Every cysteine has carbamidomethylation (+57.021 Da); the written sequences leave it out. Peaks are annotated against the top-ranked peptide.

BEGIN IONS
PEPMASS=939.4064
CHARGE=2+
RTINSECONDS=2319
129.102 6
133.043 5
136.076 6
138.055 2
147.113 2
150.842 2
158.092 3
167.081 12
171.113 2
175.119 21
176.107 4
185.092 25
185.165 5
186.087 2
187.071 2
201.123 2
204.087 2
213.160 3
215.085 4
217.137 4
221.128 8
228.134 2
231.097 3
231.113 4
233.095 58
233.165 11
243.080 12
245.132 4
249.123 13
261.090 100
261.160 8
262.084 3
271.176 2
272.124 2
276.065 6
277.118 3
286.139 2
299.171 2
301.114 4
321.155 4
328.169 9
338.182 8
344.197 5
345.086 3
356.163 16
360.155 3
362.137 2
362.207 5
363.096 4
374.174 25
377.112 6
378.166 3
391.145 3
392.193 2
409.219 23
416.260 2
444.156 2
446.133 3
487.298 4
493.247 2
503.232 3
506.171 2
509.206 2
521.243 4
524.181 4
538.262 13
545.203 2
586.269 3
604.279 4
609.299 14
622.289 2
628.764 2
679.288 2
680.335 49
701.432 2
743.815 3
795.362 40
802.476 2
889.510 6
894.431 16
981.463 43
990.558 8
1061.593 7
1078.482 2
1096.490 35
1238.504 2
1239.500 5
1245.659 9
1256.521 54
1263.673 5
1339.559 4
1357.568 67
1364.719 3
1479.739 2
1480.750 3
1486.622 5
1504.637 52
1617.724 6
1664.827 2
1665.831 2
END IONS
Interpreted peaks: 175.119 (y1); 338.182 (y2); 409.219 (y3); 538.262 (y4); 609.299 (y5); 680.335 (y6); 795.362 (y7); 894.431 (y8); 981.463 (y9); 1096.490 (y10); 1256.521 (y11); 628.764 (y11²⁺); 1357.568 (y12); 679.288 (y12²⁺); 1504.637 (y13); 1617.724 (y14); 261.090 (b2); 374.174 (b3); 521.243 (b4); 622.289 (b5); 158.092 (y1-NH3); 321.155 (y2-NH3); 392.193 (y3-NH3); 1078.482 (y10-H2O); 1238.504 (y11-H2O); 1239.500 (y11-NH3); 1339.559 (y12-H2O); 1486.622 (y13-H2O); 743.815 (y13-H2O²⁺); 243.080 (b2-H2O); 356.163 (b3-H2O); 503.232 (b4-H2O); 604.279 (b5-H2O); 233.095 (a2); 493.247 (a4); 187.071 (internal DA); 217.137 (internal MI-CO); 221.128 (internal FT-CO); 231.113 (internal FT-H2O); 233.165 (internal IF-CO); 245.132 (internal MI); 249.123 (internal FT); 261.160 (internal IF); 262.084 (internal TC); 272.124 (internal AAE); 276.065 (internal CD); 286.139 (internal VDA); 344.197 (internal IFT-H2O); 345.086 (internal CDS-H2O); 362.207 (internal IFT); 363.096 (internal CDS); 377.112 (internal TCD); 524.181 (internal FTCD); 133.043 (imm. C(cam)); 136.076 (imm. Y)
Shortlist:
* EMIFTCDSVDAAEAYR (confidence 0.99)
Source protein: short-chain-enoyl-CoA hydratase (crt, C7G753)
Organism: Roseburia intestinalis
Precursor neutral mass: 1876.798 Da
Stretches of unproven order: E1-M2

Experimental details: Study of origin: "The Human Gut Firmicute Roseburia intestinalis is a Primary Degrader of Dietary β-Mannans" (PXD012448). The sample was sourced from Roseburia intestinalis L1-82. Experimental condition: strain: L1-82; genome: PRJNA30005; medium: YCFA with 0.5% glucose; time: mid-exponential phase. The digestion used trypsin. The fragmentation method was HCD, and the measurements were made on Q Exactive.